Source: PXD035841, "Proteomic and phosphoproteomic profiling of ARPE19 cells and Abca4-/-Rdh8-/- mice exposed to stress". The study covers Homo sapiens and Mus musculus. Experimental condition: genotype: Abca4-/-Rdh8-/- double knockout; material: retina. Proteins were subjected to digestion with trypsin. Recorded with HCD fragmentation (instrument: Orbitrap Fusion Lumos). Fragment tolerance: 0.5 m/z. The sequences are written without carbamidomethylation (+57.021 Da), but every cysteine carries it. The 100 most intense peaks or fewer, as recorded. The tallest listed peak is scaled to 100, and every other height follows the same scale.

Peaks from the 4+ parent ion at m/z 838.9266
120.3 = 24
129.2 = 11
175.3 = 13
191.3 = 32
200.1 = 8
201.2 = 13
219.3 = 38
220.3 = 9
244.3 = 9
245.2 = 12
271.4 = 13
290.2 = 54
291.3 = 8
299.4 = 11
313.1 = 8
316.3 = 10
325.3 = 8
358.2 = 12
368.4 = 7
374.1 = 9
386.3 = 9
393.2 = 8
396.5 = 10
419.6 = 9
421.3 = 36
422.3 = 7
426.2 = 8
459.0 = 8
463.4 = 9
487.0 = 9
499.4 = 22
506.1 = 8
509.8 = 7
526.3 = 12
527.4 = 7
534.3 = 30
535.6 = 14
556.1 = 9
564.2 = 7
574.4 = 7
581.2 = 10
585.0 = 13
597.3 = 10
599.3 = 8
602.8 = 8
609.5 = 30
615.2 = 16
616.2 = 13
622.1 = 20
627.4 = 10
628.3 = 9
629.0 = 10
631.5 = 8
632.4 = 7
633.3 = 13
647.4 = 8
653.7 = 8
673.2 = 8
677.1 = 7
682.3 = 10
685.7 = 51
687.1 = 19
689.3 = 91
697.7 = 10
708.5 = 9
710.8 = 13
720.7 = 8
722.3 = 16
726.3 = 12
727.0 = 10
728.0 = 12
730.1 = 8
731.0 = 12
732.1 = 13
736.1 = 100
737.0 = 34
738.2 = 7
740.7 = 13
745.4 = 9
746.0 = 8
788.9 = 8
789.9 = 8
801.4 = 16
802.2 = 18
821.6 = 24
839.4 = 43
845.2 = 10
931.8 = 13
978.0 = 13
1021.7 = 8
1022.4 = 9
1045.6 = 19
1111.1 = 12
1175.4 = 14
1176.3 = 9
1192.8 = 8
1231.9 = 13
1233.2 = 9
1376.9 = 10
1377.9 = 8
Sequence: AFAMIIDKLEEDISSSMTNSTAASRPPVTLR with an M+1 precursor
Confidence: about even, 60%
Competing matches: AFAMIIDKLEEDISSSMTN(+0.98)STAASRPPVTLR [less likely, 10%]; none of these [less likely, 30%]
Fragment ions (top candidate): 120.3 immonium F, 175.3 y1, 191.3 a2, 201.2 b2-H2O, 219.3 b2, 290.2 b3, 393.2 a4, 421.3 b4, 422.3 b4 iso1, 463.4 y8²⁺, 534.3 b5, 585.0 y11²⁺, 631.5 b11²⁺, 647.4 b6, 682.3 y6, 685.7 y13²⁺, 689.3 b12²⁺, 736.1 y14²⁺, 788.9 b14²⁺, 801.4 y15²⁺, 821.6 y7-NH3 or y23³⁺, 845.2 y16²⁺, 1022.4 b29³⁺, 1175.4 y22²⁺, 1231.9 y23²⁺, 1376.9 b12, 1377.9 b12 iso1